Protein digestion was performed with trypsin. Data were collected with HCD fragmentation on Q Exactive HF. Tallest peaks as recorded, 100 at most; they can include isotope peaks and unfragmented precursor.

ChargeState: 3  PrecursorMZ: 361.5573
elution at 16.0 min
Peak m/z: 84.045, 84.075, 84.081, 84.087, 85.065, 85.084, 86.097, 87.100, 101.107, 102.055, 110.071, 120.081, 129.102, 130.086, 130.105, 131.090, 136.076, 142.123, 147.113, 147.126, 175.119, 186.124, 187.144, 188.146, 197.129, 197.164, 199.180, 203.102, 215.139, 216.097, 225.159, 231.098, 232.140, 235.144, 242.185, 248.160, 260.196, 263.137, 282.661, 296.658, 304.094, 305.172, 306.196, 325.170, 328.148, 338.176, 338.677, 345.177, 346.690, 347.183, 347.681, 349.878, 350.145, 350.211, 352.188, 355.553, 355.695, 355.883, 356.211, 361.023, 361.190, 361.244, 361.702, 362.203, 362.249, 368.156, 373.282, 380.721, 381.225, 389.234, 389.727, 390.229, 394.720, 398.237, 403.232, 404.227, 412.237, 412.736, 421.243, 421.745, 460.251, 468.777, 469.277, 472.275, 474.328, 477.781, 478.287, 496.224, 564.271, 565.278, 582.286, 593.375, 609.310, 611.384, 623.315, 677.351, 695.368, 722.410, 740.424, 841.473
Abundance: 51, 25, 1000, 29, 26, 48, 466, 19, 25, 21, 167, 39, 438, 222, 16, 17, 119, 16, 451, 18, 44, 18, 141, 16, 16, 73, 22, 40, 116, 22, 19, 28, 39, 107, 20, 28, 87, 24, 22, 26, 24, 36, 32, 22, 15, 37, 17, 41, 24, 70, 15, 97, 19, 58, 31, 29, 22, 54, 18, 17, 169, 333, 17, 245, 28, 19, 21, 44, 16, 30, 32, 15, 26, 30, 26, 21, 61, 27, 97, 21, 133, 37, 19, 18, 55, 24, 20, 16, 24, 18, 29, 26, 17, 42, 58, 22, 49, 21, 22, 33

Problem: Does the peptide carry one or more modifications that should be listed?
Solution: No.

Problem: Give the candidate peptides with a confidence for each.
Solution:
1) KITEHTIIK | near certain

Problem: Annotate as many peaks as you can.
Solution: 147.113 -> y1 | 260.196 -> y2 | 373.282 -> y3 | 187.144 -> y3++ | 474.328 -> y4 | 611.384 -> y5 | 306.196 -> y5++ | 740.424 -> y6 | 841.473 -> y7 | 421.243 -> y7++ | 477.781 -> y8++ | 242.185 -> b2 | 472.275 -> b4 | 305.172 -> b5++ | 355.695 -> b6++ | 412.237 -> b7++ | 468.777 -> b8++ | 129.102 -> y1-H2O | 130.086 -> y1-NH3 | 593.375 -> y5-H2O | 722.410 -> y6-H2O | 225.159 -> b2-NH3 | 296.658 -> b5-NH3++ | 346.690 -> b6-H2O++ | 347.183 -> b6-NH3++ | 403.232 -> b7-H2O++ | 101.107 -> a1 | 355.553 -> precursor-H2O+++ | 355.883 -> precursor-NH3+++ | 197.129 -> int IT-H2O | 203.102 -> int TE-CO | 215.139 -> int IT | 231.098 -> int TE | 350.145 -> int TEH-H2O | 368.156 -> int TEH | 84.045 -> E-H2O immonium | 84.081 -> K-NH3 immonium | 86.097 -> L/I immonium | 102.055 -> E immonium | 110.071 -> H immonium | 85.084 -> K-NH3 immonium M+1 | 87.100 -> L/I immonium M+1 | 130.105 -> y1-H2O M+1 | 131.090 -> y1-NH3 M+1 | 347.681 -> b6-NH3++ M+1 | 412.736 -> b7++ M+1 | 421.745 -> y7++ M+1 | 469.277 -> b8++ M+1